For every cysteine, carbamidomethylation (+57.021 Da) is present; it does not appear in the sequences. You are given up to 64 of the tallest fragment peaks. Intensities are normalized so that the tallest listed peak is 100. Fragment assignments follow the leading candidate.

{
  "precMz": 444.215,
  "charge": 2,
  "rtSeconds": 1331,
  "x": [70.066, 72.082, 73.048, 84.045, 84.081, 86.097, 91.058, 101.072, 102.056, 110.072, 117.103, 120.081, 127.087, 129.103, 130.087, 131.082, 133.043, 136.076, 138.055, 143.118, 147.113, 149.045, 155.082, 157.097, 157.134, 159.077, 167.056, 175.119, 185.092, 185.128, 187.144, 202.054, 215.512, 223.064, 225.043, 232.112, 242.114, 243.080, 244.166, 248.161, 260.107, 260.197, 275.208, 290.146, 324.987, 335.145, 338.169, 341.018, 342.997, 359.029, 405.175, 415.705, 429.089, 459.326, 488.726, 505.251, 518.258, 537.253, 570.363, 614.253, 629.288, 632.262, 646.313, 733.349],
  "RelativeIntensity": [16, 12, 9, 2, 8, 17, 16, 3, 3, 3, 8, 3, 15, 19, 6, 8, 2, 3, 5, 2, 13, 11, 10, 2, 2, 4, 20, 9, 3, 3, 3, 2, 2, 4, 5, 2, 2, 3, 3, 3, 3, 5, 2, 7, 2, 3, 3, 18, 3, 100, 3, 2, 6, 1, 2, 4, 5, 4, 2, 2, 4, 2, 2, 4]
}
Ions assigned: 86.097 (imm L/I), 70.066 (imm P), 127.087 (a2), 155.082 (b2), 175.119 (y1), 290.146 (y2), 518.258 (y4), 733.349 (y6), 629.288 (y5-17), 101.072 (imm Q), 405.175 (y3), 415.705 (y7^2), 84.045 (imm Q-17), 646.313 (y5), 242.114 (b3)
Top candidate: GPSQLDDR (confidence 0.99)
Modifications: none
Chemical formula: C35H58N12O15
Bond coverage: 7 of 7
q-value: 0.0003
Protein match: GOLD domain-containing protein (Esi_0149_0033, D7FKV3)
Species: Ectocarpus siliculosus

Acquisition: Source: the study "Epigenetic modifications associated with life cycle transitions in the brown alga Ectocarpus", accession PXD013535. Sample from Ectocarpus siliculosus. Conditions of this sample: strain: Ec32; material: histones from isolated nuclei; extract: acid-extracted histones, SDS-PAGE gel band, protease digest. Protease used: trypsin. Instrument used: Q Exactive HF-X. Fragmentation used: HCD.